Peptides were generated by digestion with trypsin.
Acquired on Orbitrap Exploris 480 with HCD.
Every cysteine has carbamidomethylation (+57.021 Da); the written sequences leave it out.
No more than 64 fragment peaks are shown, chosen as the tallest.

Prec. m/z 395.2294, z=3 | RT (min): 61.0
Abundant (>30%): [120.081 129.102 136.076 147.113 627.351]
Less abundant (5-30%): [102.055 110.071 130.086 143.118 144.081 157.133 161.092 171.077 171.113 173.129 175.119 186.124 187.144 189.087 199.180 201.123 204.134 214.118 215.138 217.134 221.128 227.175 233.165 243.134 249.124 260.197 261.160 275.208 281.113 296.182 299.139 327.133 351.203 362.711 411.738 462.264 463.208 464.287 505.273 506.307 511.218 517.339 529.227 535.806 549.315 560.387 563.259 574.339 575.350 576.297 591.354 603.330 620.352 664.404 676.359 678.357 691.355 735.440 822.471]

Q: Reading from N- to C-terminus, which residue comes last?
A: K (lysine).

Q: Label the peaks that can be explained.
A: immonium E = 102.055, immonium F = 120.081, y1-H2O = 129.102, y1-NH3 = 130.086, y1 = 147.113, a2 = 233.165, b2 = 261.160, y2 = 275.208, y7^2+ = 411.738, y8^2+ = 462.264, y4 = 517.339, y5 = 664.404, y6 = 735.440, y7 = 822.471

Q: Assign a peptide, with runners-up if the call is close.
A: LFTSAFELKK (0.99)

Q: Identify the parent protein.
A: Uncharacterized protein (DW075_01170, A0A415G1G8, Bacteroides xylanisolvens), residues 77 to 86.

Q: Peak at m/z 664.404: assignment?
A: m/z: 664.404 | Ion: y5 | Description: the last 5 residues (FELKK), charge 1+